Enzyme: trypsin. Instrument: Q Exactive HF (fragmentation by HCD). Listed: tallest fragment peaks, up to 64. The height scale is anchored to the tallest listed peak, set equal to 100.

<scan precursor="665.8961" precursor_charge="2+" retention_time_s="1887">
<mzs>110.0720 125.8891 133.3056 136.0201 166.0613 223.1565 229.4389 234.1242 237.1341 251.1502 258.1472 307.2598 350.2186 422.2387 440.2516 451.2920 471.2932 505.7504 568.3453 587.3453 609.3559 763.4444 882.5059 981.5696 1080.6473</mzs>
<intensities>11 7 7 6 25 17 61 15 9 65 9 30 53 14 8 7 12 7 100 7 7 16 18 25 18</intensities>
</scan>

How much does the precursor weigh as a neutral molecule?
Evaluating 2 × (m/z − 1.00728) gives 1329.778 Da.

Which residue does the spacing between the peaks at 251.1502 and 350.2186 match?
gap=99.0684; residue=valine (V); residue mass=99.0684

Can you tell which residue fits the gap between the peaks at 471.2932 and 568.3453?
It works out to 97.0521, which fits proline (P) (residue mass 97.0528).

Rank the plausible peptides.
1. LHVVSQVPPVQK	near certain, 99%

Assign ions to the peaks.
{"110.0720": "imm H", "223.1565": "a2", "237.1341": "int(HV)", "251.1502": "b2", "258.1472": "y2-NH3", "350.2186": "b3", "422.2387": "b8-NH3 2+", "471.2932": "y4", "568.3453": "y5", "609.3559": "y11 2+", "763.4444": "b7", "882.5059": "y8", "981.5696": "y9", "1080.6473": "y10"}

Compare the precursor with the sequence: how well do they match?
With a calculated m/z of 665.8957, the error comes to +0.6 ppm.

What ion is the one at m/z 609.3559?
m/z 609.3559 represents y11 2+, namely the last 11 residues (HVVSQVPPVQK), charge 2+.

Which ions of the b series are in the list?
b2, b3 and b7.

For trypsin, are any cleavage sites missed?
Missed cleavages: none.